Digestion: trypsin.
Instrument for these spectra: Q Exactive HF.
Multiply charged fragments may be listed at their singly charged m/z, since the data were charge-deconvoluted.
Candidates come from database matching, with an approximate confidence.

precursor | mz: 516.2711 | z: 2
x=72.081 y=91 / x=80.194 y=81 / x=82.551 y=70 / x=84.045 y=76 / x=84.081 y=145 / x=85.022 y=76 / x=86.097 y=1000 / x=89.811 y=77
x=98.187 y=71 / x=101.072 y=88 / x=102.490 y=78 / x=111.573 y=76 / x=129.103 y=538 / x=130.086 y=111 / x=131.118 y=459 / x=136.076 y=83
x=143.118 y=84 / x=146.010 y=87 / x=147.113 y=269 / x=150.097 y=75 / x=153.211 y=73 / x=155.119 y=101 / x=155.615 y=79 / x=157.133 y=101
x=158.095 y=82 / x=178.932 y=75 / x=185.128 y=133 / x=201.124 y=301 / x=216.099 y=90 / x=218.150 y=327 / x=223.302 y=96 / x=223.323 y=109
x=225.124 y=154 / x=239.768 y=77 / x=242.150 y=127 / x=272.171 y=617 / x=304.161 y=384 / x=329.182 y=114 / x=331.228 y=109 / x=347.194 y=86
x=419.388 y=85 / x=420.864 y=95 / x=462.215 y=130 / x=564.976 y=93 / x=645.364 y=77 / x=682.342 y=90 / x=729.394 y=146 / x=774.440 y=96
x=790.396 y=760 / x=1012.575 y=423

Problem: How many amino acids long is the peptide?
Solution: It contains 9 residues.

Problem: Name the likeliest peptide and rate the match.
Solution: LQSQLDEAK, high

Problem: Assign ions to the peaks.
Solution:
86.097 L/I immonium
790.396 y7
129.103 y1-H2O
218.150 y2
201.124 y2-NH3
147.113 y1
225.124 b2-NH3
84.081 K-NH3 immonium
462.215 y4
242.150 b2
329.182 b3
130.086 y1-NH3
101.072 Q immonium
347.194 y3
84.045 E-H2O immonium